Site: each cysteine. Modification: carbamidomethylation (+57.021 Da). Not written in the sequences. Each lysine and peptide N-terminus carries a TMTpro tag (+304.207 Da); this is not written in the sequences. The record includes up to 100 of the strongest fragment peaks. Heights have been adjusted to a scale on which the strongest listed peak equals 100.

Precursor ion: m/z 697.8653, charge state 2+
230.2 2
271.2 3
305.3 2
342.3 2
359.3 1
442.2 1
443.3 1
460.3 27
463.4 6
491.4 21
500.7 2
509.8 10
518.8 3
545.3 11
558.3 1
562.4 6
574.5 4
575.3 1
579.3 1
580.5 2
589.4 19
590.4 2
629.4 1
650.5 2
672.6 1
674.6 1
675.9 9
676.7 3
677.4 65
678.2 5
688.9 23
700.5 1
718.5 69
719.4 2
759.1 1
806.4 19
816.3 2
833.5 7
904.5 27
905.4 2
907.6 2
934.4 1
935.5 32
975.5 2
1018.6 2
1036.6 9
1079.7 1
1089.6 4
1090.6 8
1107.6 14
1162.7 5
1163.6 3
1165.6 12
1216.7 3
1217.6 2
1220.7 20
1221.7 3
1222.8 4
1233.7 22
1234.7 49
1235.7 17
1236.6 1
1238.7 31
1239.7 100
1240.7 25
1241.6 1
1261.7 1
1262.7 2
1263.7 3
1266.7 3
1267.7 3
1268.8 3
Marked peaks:
mz,ion
359.3,y3 +ALR
460.3,y4 +T
589.4,y5 +E
718.5,y6 +E
833.5,y7 +D
904.5,y8 +A
491.4,b1 +W
562.4,b2 +A
677.4,b3 +D
806.4,b4 +E
935.5,b5 +E
1036.6,b6 +T
1107.6,b7 +A
1220.7,b8 +L
271.2,y2-17
1018.6,b6-18
1089.6,b7-18
1090.6,b7-17
463.4,a1
688.9,p-18(2+)
590.4,y5+i
678.2,b3+i
719.4,y6+i
905.4,y8+i
1221.7,b8+i
What it could be: {"WADEETALR": "99%"}
PTMs: only the fixed ones
Cleavages seen: 8 of 8
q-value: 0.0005
Species: Streptomyces venezuelae
Stretches of unproven order: none

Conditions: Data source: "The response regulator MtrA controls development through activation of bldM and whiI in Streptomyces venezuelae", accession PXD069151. Taxonomy: Streptomyces venezuelae. The study asks how the response regulator MtrA controls development in Streptomyces venezuelae, whose deletion mutant is bald on R2YE but sporulates on MYM agar. Wild-type and mtrA deletion strains were grown on MYM or R2YE (without glucose) agar and compared by TMT-multiplexed proteomics. Sample conditions: strain: NRRL B-65442; material: mycelium from agar colonies; time: 5 days; mixed channels: wild type and mtrA deletion, each on MYM agar and R2YE agar; genome: NZ_CP018074.1. Digestion of the proteins employed trypsin. MS/MS on Orbitrap Eclipse, fragmentation by CID. Fragment tolerance: 0.5 m/z.